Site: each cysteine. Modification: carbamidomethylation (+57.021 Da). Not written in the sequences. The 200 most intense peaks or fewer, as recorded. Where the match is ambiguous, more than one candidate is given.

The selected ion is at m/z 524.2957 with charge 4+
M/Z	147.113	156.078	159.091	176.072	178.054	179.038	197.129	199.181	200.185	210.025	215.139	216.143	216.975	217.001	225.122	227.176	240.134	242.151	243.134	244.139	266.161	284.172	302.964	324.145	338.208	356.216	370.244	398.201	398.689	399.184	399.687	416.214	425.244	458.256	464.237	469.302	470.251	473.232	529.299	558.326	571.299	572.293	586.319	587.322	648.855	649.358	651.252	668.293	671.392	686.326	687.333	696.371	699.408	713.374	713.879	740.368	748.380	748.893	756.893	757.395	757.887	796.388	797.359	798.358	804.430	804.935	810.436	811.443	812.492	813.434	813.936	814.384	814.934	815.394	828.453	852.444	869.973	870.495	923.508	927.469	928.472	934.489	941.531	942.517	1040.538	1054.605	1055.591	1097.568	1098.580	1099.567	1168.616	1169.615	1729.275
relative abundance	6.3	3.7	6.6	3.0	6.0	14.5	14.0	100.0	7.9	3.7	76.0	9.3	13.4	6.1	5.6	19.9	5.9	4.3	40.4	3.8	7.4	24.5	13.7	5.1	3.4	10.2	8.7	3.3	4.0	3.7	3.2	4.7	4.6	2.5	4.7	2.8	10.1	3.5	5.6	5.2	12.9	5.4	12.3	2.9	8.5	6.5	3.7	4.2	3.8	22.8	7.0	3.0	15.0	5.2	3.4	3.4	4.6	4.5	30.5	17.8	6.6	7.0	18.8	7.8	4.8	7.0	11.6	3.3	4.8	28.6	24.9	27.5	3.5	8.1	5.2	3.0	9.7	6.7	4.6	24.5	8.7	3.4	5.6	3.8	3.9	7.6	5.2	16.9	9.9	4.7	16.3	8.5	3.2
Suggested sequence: LIEILSEKAGIIQDTWHK (99%)
Elemental formula: C96H156N24O28
Mass error: +0.8 ppm
Cleavages seen: 16 of 17
Protein: Ribosome-binding protein 1 (RRBP1, Q9P2E9)
Residues: 670-687
Precursor neutral mass: 2093.154 Da
Marked peaks: y1 (147.113), y2 (284.172), y3 (470.251), y4 (571.299), y5 (686.326), y6 (814.384), y7 (927.469), y7 2+ (464.237), y8 (1040.538), y9 (1097.568), y10 (1168.616), y11 2+ (648.855), y12 2+ (713.374), y13 2+ (756.893), y14 2+ (813.434), y15 2+ (869.973), y16 2+ (934.489), b2 (227.176), b3 (356.216), b4 (469.302), b10 (1054.605), y2-H2O (266.161), y6-NH3 (797.359), y6-H2O 2+ (398.689), y6-NH3 2+ (399.184), y13-NH3 2+ (748.380), y14-H2O 2+ (804.430), b3-H2O (338.208), a2 (199.181), internal IE-CO (215.139), internal IE-H2O (225.122), internal IQ (242.151), internal IE (243.134), internal WH (324.145), internal KAGI (370.244), internal SEKA (416.214), imm. W (159.091), a2 iso1 (200.185), internal IE-CO iso1 (216.143), internal IE iso1 (244.139), y6-NH3 2+ iso1 (399.687), y11 2+ iso1 (649.358), y5 iso1 (687.333), y12 2+ iso1 (713.879), y13 2+ iso1 (757.395), y6-NH3 iso1 (798.358), y14-H2O 2+ iso1 (804.935), y14 2+ iso1 (813.936), y6 iso1 (815.394), y7 iso1 (928.472), y9 iso1 (1098.580), y10 iso1 (1169.615)

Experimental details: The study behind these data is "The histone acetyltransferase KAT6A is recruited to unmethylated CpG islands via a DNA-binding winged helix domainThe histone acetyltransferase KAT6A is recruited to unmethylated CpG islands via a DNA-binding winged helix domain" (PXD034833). Organism of origin: Homo sapiens. Recorded for this sample: strain: HEK293; material: cells; extract: FLAG immunoprecipitation. The protease here was trypsin. The mass spectrometer used was Q Exactive HF, with HCD as the fragmentation method.